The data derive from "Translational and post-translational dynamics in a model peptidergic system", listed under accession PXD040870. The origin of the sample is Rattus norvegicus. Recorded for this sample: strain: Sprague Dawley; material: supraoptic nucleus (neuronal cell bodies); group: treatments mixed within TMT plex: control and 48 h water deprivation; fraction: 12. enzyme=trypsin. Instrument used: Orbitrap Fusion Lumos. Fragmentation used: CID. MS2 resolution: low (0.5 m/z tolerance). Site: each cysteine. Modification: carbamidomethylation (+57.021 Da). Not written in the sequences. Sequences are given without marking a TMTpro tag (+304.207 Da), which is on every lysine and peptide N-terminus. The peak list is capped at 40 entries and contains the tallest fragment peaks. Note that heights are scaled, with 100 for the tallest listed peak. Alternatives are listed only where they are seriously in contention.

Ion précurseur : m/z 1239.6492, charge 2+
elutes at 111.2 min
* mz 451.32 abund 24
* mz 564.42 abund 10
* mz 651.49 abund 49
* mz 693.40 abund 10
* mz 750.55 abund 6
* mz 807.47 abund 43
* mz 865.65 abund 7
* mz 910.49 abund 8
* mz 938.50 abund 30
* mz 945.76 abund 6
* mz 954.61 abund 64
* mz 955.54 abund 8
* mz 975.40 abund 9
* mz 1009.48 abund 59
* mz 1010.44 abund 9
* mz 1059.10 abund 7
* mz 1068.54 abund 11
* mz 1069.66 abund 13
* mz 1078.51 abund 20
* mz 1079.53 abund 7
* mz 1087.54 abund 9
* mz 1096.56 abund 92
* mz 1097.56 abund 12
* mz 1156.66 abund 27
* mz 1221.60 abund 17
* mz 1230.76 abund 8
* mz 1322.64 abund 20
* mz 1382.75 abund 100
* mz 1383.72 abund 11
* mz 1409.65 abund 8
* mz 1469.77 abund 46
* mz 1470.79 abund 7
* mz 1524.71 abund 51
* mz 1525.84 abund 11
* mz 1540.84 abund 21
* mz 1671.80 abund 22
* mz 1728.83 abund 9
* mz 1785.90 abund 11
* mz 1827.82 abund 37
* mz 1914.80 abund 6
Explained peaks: 451.32 [y1], 564.42 [y2], 651.49 [y3], 693.40 [b4], 750.55 [y4], 807.47 [b5 or y5], 910.49 [a6], 938.50 [b6], 954.61 [y6], 955.54 [y6 iso1], 1009.48 [b7], 1010.44 [b7 iso1], 1059.10 [y17 2+], 1068.54 [a8], 1069.66 [y7], 1078.51 [b8-H2O], 1096.56 [b8], 1097.56 [b8 iso1], 1156.66 [y8], 1230.76 [p-H2O 2+], 1322.64 [b10], 1382.75 [y10], 1383.72 [y10 iso1], 1409.65 [b11], 1469.77 [y11], 1470.79 [y11 iso1], 1524.71 [b12], 1525.84 [b12 iso1], 1540.84 [y12], 1671.80 [b13 or y13], 1728.83 [b14], 1785.90 [y14], 1827.82 [b15], 1914.80 [b16]
Likeliest peptide: GPSFNMASPESDFGVSLK
Estimated confidence: 99%
Other candidates: n/a
Modifications: only the fixed ones; Formula: C98[13C]14H174N22[15N]4O34S; Intensity explained: 94%; From protein: AHNAK nucleoprotein (Ahnak, A0ABK0LFP9); Position in protein: 5340-5357; Protein's organism: Rattus norvegicus